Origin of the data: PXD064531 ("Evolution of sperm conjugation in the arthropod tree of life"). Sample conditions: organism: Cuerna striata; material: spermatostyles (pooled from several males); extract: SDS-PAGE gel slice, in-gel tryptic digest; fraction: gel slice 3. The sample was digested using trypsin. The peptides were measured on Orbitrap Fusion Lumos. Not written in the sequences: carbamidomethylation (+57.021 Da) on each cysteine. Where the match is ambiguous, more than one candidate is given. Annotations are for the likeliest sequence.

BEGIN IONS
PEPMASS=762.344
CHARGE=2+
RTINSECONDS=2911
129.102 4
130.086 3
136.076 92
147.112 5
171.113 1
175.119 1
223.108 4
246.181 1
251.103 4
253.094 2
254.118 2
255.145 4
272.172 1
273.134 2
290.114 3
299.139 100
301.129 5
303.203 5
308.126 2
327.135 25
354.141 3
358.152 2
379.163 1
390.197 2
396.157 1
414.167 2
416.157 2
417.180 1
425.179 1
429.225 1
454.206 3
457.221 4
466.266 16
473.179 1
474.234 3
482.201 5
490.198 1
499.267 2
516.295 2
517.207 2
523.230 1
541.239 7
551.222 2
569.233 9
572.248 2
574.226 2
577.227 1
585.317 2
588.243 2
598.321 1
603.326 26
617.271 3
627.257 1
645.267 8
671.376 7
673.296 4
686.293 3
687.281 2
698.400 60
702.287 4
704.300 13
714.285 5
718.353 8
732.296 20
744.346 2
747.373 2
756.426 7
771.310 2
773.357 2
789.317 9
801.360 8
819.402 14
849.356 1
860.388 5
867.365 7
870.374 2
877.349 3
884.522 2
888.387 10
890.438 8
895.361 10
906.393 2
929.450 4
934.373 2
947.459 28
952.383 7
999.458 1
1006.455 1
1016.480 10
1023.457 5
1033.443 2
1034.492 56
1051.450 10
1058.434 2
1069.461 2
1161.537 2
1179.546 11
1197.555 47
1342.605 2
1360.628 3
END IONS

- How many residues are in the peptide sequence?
  13 residues long.

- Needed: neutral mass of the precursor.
  M = (m/z − 1.00728) × 2 = 1522.673 Da.

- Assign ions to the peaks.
  129.102 [y1-18]; 130.086 [y1-17]; 136.076 [Imm-Y]; 147.112 [y1]; 223.108 [int(YS-28)]; 246.181 [y2]; 251.103 [int(YS)]; 253.094 [int(DH)]; 273.134 [int(HY-28)]; 290.114 [int(YSG-18)]; 299.139 [a2]; 301.129 [int(HY)]; 303.203 [y3]; 308.126 [int(YSG)]; 327.135 [b2]; 354.141 [int(TDH)]; 358.152 [int(HYG)]; 379.163 [int(YSGA)]; 396.157 [int(YYS-18)]; 414.167 [int(YYS)]; 416.157 [int(DHY)]; 425.179 [int(ATDH)]; 457.221 [int(HYGV)]; 466.266 [y4]; 473.179 [int(DHYG)]; 474.234 [y9^2]; 490.198 [b3]; 517.207 [int(TDHY)]; 577.227 [b4]; 603.326 [y5]; 687.281 [b6-18]; 718.353 [y6]; 819.402 [y7]; 890.438 [y8]; 929.450 [y9-18]; 947.459 [y9]; 1016.480 [y10-18]; 1034.492 [y10]; 1179.546 [y11-18]; 1197.555 [y11]; 1342.605 [y12-18]; 1360.628 [y12]

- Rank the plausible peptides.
  YYYSGATDHYGVK
Confidence: 0.99
Other contenders: none